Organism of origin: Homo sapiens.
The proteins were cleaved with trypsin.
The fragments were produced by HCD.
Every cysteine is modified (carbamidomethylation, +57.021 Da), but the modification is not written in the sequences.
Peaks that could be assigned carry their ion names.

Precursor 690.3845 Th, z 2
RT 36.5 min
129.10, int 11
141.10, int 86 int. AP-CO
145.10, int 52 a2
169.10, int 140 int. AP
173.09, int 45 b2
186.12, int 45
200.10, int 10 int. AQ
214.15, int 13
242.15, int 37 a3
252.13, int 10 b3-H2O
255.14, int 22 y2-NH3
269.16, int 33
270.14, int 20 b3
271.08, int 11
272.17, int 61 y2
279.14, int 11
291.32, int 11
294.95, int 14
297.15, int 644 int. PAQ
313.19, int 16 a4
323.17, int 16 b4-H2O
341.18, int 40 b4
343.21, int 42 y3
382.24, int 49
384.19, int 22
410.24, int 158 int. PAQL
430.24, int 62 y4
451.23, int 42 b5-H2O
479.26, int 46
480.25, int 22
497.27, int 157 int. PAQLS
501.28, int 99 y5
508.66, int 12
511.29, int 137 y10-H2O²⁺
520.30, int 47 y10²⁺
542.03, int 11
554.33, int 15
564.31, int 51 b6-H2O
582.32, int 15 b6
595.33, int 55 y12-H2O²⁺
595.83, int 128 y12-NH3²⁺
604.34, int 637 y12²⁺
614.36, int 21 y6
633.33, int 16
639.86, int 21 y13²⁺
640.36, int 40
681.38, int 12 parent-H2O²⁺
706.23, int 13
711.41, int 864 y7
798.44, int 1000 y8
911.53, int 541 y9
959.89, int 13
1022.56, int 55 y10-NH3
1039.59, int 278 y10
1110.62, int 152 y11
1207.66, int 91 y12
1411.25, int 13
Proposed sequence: TAPAQLSPIASAPR (confident, 99%)
Precursor error: -1.7 ppm
Intensity explained: 93%
Protein match: Translation initiation factor IF-3, mitochondrial (MTIF3, Q9H2K0)
Species: Homo sapiens
Measured neutral mass: 1378.754 Da